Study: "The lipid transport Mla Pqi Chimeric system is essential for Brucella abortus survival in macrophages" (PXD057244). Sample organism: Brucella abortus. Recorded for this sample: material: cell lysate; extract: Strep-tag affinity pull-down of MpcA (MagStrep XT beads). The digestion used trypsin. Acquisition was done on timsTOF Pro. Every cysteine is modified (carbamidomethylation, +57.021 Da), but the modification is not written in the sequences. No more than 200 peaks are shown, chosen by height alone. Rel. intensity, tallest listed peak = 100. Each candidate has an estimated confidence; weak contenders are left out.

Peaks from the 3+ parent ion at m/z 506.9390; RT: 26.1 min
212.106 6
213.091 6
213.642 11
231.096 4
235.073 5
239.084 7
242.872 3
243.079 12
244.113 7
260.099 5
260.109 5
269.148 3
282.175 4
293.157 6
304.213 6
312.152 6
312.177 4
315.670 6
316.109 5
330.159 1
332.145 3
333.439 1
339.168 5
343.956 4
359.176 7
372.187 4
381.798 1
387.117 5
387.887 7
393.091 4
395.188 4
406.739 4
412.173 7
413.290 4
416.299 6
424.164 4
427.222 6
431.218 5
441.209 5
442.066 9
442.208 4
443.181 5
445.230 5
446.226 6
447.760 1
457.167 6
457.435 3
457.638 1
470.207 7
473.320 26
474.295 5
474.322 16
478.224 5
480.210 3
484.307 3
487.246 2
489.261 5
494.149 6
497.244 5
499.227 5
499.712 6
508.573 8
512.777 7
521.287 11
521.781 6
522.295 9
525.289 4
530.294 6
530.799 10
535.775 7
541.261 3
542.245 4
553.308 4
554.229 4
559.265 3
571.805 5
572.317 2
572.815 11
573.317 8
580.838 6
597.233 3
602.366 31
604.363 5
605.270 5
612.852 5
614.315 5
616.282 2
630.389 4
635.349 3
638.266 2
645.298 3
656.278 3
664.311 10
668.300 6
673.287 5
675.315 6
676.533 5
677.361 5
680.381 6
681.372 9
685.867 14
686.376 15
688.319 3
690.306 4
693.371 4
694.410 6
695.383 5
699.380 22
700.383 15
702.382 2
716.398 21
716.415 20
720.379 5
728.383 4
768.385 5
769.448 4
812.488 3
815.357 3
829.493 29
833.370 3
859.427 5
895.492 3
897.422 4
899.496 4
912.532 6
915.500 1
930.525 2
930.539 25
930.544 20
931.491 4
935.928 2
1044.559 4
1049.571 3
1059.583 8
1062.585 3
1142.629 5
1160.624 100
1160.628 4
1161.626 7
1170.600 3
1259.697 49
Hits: {"MQVTETLNEGLKR": "almost certain"}
Mods: none
Chemical formula: C63H111N19O22S
Calculated mass: 1517.7872 Da
Mass error: +5.3 ppm
Share of listed intensity explained: 32%
From protein: Trigger factor (tig, Q57DK9)
Protein's organism: Brucella abortus
What each peak is:
- y11, 1259.697
- y5, 602.366
- y7, 829.493
- y4, 473.320
- y8, 930.539
- y6-NH3, 699.380
- y4 M+1, 474.322
- y6-NH3 M+1, 700.383
- y12-NH3^2, 685.867
- b2-NH3, 243.079
- y9-H2O^2, 521.287
- y9, 1059.583
- b3, 359.176
- y3, 416.299
- y9-NH3^2, 521.781
- y9^2, 530.294
- y8-H2O, 912.532
- internal-TETL, 445.230
- internal-VTET, 431.218
- y10-H2O, 1142.629
- b6-NH3, 673.287
- b2, 260.109
- y7-NH3^2, 406.739
- y10, 1160.628
- internal-TET, 332.145